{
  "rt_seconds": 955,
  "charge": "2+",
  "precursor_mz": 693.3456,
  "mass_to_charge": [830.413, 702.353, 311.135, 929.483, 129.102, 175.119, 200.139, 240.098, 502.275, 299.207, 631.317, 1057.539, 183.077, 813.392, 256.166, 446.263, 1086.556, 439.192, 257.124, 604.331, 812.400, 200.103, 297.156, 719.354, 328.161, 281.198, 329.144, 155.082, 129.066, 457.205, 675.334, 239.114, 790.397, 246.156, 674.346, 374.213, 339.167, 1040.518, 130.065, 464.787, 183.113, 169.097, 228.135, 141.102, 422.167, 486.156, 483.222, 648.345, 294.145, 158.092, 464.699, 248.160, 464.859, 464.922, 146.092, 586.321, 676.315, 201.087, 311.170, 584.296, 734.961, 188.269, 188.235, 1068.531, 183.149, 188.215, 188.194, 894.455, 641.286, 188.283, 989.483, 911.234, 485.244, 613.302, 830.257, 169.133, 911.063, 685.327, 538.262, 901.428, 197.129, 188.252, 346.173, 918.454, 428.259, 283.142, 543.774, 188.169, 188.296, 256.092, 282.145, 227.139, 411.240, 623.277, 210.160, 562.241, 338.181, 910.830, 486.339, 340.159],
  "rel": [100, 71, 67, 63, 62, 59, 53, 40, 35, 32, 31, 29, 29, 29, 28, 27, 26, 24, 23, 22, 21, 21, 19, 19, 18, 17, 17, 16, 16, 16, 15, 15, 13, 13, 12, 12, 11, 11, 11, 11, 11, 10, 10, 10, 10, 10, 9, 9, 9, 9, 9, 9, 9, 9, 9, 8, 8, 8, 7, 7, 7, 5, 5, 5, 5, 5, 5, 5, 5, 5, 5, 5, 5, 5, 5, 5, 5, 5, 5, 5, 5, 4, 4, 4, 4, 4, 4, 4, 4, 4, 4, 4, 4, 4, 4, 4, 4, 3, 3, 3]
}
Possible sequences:
  EAQQVQAEQQAR, 0.99
Modified residues: none | Calculated monoisotopic mass: 1384.6695 Da | Intensity explained: 53% | Bond coverage: 10 of 11 | Source protein: Fas-binding factor 1 (FBF1, Q8TES7) | Residues: 997-1008 | Species: Homo sapiens
What each peak is:
ion	m/z
y1	175.119
y2	246.156
y3	374.213
y4	502.275
y5	631.317
y6	702.353
y7	830.413
y8	929.483
y9	1057.539
b2	201.087
b3	329.144
b4	457.205
y1-NH3	158.092
y4-NH3	485.244
y5-H2O	613.302
y6-NH3	685.327
y7-H2O	812.400
y7-NH3	813.392
y9-NH3	1040.518
y10-H2O(2+)	584.296
b2-H2O	183.077
b3-H2O	311.135
b4-H2O	439.192
b5-H2O	538.262
int AQ	200.103
int QV-CO	200.139
int QV	228.135
int QQ	257.124
int AQQ	328.161

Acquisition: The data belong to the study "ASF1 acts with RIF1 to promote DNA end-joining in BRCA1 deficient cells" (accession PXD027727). organism=Homo sapiens. The sample: strain: HEK293T; material: cells; genotype: overexpression of SFB-tagged ASF1A; treatment: bait: SFB-ASF1A; extract: tandem affinity purification. The digest was prepared with trypsin. For these measurements the instrument was Q Exactive HF and fragmentation was done by HCD.